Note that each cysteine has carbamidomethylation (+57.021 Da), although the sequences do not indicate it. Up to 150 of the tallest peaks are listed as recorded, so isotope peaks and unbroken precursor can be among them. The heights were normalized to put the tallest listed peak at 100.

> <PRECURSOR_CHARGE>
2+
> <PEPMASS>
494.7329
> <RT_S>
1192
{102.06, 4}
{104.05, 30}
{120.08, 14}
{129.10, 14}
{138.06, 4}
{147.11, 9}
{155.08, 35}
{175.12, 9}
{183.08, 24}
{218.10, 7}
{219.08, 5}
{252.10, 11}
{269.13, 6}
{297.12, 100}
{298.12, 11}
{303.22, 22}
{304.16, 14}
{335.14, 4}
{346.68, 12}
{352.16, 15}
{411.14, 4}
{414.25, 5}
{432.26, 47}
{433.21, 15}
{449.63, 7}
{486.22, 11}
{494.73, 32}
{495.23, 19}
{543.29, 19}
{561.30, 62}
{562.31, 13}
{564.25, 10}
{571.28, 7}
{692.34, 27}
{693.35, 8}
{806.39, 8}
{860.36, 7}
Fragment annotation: y1 +K (147.11) | y2 +R (303.22) | y3 +E (432.26) | y4 +E (561.30) | y5 +M (692.34) | y5 2+ (346.68) | y6 +N (806.39) | b2 +[Gln->pyro-Glu]-QA (183.08) | b3 +N (297.12) | y1-H2O (129.10) | y3-H2O (414.25) | y4-H2O (543.29) | b4-NH3 (411.14) | a2 (155.08) | a3 (269.13) | prec-NH3 2+ (486.22) | prec 2+ (494.73) | Imm-E (102.06) | Imm-M (104.05) | b3 M+1 (298.12) | prec 2+ M+1 (495.23) | y4 M+1 (562.31) | y5 M+1 (693.35)
ID: [Gln->pyro-Glu]-QANMEERK [99%]
Chemical formula: C39H65N13O15S
Theoretical neutral mass: 987.4444 Da
Explained intensity: 80%
Organism: Equus caballus
Observed mass: 987.451 Da

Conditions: The sample is from Equus caballus. Sample conditions: material: synovial fluid; extract: ProteoMiner depleted. Protein digestion was performed with trypsin. The instrument used was Q Exactive.